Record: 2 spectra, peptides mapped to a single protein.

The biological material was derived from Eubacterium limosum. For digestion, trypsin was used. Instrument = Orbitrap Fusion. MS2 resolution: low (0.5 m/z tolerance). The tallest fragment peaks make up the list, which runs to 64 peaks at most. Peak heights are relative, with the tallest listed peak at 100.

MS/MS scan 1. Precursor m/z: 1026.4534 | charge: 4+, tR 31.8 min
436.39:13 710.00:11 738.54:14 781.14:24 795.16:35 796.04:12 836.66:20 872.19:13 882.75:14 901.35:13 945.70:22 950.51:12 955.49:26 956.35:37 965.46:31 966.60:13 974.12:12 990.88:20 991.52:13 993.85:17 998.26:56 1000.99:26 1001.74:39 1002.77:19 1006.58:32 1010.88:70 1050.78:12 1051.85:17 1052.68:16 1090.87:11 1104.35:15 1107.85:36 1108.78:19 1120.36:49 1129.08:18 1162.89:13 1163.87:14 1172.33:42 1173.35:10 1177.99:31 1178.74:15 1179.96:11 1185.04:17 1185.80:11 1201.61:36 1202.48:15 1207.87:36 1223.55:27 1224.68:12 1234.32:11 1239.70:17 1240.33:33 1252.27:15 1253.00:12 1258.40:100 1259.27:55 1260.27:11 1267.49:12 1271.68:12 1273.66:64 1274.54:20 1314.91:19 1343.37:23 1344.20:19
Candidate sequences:
- DGLTDAFNHYHM[Oxidation]GITAENVAEQYDVTREDQDDFAAK (confidence 0.98)
Explained peaks: y4 (436.39); b12^2 (710.00); b13^2 (738.54); b14^2 (795.16); b17^2 (945.70); y16^2 (965.46); y17^2 (1000.99); y18^2 (1050.78); b19^2 (1051.85); y19^2 (1107.85); y20^2 (1172.33); b31^3 (1185.04); y31^3 (1201.61); y21^2 (1207.87); y32^3 (1239.70); y22^2 (1258.40); b11 (1271.68); y33^3 (1273.66); y23^2 (1314.91); y24^2 (1343.37)

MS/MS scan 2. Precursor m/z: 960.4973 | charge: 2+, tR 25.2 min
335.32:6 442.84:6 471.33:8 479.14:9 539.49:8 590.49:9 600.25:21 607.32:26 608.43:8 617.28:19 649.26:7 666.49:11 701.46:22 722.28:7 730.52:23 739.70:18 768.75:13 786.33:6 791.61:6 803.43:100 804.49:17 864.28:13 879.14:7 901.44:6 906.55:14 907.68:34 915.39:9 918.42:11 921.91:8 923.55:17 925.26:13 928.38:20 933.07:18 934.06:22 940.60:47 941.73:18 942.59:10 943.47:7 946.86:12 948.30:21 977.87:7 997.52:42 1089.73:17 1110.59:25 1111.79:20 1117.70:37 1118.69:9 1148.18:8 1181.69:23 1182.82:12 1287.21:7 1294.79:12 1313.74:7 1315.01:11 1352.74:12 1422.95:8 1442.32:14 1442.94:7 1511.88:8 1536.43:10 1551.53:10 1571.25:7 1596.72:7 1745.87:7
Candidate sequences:
- LNVNGGAIALGHPVGASGC[Carbamidomethyl]R (confidence 0.99)
Explained peaks: y2 (335.32); y4 (479.14); y6 (607.32); y8-NH3 (786.33); y8 (803.43); y8 M+1 (804.49); b10-NH3 (906.55); b10 (923.55); y9 (940.60); y9 M+1 (941.73); y10 (997.52); y11 (1110.59); b12 (1117.70); b12 M+1 (1118.69); y12 (1181.69); y12 M+1 (1182.82); y13 (1294.79); b14 (1313.74); b15-H2O (1352.74); y15 (1422.95); b17-NH3 (1511.88); b19 (1745.87)

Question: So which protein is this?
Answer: Acetyl-CoA acetyltransferase (B2M23_01195, A0AAC9QRC8).

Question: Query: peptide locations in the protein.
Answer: DGLTDAFNHYHMGITAENVAEQYDVTREDQDDFAAK (147-182), LNVNGGAIALGHPVGASGCR (338-357).

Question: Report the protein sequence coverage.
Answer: Coverage by residue: 56 of 393 (14%).